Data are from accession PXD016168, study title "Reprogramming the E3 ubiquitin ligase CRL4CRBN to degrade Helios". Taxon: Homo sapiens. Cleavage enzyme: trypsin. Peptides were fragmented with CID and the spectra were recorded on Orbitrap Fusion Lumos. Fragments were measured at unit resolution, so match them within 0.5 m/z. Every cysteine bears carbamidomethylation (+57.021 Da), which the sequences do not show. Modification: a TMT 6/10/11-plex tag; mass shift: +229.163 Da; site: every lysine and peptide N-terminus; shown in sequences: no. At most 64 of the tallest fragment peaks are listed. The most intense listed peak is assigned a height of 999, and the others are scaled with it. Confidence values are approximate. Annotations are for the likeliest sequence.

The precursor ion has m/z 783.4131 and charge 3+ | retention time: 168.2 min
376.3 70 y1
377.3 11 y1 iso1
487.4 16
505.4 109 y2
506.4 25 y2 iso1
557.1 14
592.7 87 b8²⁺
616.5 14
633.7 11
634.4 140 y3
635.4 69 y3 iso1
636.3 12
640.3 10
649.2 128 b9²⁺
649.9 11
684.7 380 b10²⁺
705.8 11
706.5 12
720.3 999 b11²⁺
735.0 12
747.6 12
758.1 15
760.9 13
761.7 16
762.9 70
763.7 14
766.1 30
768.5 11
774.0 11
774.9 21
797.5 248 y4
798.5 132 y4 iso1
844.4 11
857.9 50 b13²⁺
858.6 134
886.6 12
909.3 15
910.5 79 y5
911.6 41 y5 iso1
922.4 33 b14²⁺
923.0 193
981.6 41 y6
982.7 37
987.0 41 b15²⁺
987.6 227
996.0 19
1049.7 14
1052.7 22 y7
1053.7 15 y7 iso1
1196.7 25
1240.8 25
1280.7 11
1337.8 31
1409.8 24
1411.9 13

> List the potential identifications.
1. LCHEDVEALAAIYEEK	very strong, 99%

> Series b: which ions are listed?
b8, b9, b10, b11, b13, b14 and b15.

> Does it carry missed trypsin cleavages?
Missed cleavages: none.

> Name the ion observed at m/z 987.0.
m/z 987.0 is b15²⁺: the first 15 residues (LCHEDVEALAAIYEE), charge 2+.

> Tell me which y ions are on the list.
y1, y2, y3, y4, y5, y6 and y7.